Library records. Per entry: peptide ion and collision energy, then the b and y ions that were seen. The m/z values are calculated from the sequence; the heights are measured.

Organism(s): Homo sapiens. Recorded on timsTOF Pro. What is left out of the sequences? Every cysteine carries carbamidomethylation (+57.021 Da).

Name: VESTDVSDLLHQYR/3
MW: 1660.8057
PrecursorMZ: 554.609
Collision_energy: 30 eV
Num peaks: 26
229.118 143 b2
302.154 210 y4^2
316.150 114 b3
338.182 150 y2
358.696 203 y5^2
415.238 143 y6^2
466.241 250 y3
472.751 196 y7^2
516.267 188 y8^2
532.225 136 b5
565.801 159 y9^2
603.300 999 y4
623.315 406 y10^2
631.293 140 b6
673.839 194 y11^2
716.384 503 y5
717.355 464 y12^2
718.325 116 b7
781.876 172 y13^2
829.468 332 y6
833.352 90 b8
944.495 174 y7
1031.527 326 y8
1130.595 112 y9
1245.622 102 y10
1346.670 136 y11

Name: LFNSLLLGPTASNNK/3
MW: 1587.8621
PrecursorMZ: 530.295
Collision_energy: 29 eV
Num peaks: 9
261.156 999 y2
375.199 451 y3
462.231 604 y4
507.783 926 y10^2
634.315 564 y6
738.396 790 y14^2
788.390 765 y8
1127.642 612 y11
1127.646 435 b11

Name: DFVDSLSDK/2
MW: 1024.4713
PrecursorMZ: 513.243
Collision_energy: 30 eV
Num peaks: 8
263.103 240 b2
349.172 358 y3
462.256 448 y4
549.288 872 y5
664.315 999 y6
763.383 872 y7
764.346 94 b7
910.452 424 y8

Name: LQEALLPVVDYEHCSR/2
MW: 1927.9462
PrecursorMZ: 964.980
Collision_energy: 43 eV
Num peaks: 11
442.230 714 b4
555.314 507 b5
559.241 785 y4
668.398 999 b6
765.451 264 b7
851.346 657 y6
1065.442 278 y8
1261.563 614 y10
1374.647 978 y11
1507.779 564 b13
1687.811 307 y14